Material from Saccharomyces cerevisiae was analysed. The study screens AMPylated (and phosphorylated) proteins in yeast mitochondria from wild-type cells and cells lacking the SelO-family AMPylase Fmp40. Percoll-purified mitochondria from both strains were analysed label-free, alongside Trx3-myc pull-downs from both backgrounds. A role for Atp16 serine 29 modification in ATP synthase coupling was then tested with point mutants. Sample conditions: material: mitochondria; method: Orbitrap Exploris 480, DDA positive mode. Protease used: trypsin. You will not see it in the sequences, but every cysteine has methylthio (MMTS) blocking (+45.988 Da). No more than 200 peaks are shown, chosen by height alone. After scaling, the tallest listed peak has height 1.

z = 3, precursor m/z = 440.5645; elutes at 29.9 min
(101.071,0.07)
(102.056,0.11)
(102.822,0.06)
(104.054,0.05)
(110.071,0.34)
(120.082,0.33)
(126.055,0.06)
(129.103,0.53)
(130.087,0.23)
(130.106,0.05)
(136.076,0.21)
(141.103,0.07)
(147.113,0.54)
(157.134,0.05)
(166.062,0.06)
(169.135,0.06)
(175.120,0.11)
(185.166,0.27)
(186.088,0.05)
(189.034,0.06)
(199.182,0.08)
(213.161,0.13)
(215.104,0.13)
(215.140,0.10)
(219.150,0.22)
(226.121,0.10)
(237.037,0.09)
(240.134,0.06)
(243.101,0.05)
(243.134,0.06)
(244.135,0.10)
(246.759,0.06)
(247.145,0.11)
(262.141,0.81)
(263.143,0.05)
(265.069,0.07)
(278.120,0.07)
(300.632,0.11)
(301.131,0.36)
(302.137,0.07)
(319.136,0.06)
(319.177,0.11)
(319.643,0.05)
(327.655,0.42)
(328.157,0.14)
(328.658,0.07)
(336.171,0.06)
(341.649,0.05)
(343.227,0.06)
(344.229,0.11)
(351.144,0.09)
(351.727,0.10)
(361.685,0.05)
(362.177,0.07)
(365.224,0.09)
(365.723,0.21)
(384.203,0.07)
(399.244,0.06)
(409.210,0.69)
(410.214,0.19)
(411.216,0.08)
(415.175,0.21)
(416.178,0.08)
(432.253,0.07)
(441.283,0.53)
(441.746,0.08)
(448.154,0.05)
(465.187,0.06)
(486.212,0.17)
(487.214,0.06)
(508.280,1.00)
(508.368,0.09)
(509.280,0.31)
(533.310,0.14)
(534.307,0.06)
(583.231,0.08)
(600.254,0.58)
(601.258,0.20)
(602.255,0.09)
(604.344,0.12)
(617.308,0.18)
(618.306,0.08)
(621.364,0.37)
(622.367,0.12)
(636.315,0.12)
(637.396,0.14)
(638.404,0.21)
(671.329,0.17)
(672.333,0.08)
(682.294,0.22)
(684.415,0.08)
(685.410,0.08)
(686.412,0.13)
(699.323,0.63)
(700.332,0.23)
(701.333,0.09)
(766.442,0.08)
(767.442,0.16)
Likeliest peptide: YHNANVIVFDK
P(correct): 99%
PTMs: none
Theoretical neutral mass: 1318.6670 Da
Error: +3.5 ppm
Intensity explained: 62%
Observed mass: 1318.672 Da
Annotated peaks: 110.071 (immonium H), 120.082 (immonium F), 129.103 (y1-H2O), 130.087 (y1-NH3), 130.106 (y1-H2O M+1), 136.076 (immonium Y), 147.113 (y1), 185.166 (int VI-CO), 186.088 (int NA), 213.161 (int VI), 219.150 (int VF-CO), 247.145 (int VF), 262.141 (y2), 263.143 (y2 M+1), 300.632 (b5^2), 301.131 (b2), 302.137 (b2 M+1), 341.649 (b6-NH3^2), 409.210 (y3), 410.214 (y3 M+1), 411.216 (y3 M+2), 415.175 (b3), 416.178 (b3 M+1), 486.212 (b4), 487.214 (b4 M+1), 508.280 (y4), 509.280 (y4 M+1), 583.231 (b5-NH3), 600.254 (b5), 601.258 (b5 M+1), 621.364 (y5), 622.367 (y5 M+1), 671.329 (a6), 672.333 (a6 M+1), 682.294 (b6-NH3), 699.323 (b6), 700.332 (b6 M+1), 701.333 (b6 M+2)